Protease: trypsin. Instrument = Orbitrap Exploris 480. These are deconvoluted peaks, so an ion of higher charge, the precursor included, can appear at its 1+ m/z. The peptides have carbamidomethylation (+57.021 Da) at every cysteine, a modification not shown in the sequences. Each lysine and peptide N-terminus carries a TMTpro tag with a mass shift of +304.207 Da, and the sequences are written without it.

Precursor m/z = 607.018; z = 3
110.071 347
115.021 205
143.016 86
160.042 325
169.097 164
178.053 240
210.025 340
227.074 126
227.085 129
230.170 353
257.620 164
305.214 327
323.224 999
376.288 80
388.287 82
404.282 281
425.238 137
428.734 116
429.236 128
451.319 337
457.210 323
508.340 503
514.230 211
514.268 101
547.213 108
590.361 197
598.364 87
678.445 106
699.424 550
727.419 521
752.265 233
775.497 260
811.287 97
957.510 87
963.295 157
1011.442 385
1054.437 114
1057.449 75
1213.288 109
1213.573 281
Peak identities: {"y1": 451.32, "y2": 508.34, "y4": 678.45, "y5": 775.50, "b1": 404.28, "b2": 590.36, "b3": 727.42, "b4^2": 428.73, "b5": 957.51, "a1": 376.29, "a3": 699.42, "immonium H": 110.07, "whole tag": 305.21}
Candidate peptides:
- VWHETSPAVGK: confident, 99%
Backbone bonds with an ion: 9 of 10
Order taken from the database: A8-V9